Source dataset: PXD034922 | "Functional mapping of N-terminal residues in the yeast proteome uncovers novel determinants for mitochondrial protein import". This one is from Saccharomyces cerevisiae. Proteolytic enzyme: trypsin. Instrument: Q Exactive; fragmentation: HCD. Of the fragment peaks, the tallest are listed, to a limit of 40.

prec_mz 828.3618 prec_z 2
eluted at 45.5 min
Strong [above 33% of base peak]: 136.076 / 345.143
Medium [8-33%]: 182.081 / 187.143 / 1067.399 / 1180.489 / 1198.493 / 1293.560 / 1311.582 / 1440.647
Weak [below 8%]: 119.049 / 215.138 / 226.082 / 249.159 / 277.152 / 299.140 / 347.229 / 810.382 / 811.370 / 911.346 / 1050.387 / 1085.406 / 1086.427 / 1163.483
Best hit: ENTDENAHSSLIYY
Match probability: 0.90
Alternatives: none in contention
Elemental formula: C71H102N18O28; Precursor error: -1.2 ppm; Intensity explained: 78%; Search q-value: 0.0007; From protein: Clustered mitochondria protein 1 (CLU1, Q03690); Residues: 276-289; Cleavage: one end was not made by the enzyme; Stretches of unproven order: E1-T3, D4-H8
Fragment assignments: 136.076 -> imm Y, 345.143 -> b3, 1311.582 -> b12, 1198.493 -> b11, 1180.489 -> b11-H2O, 182.081 -> y1, 1293.560 -> b12-H2O, 1067.399 -> b10-H2O, 249.159 -> int. IY-CO, 277.152 -> int. IY, 226.082 -> b2-H2O, 911.346 -> b8, 1085.406 -> b10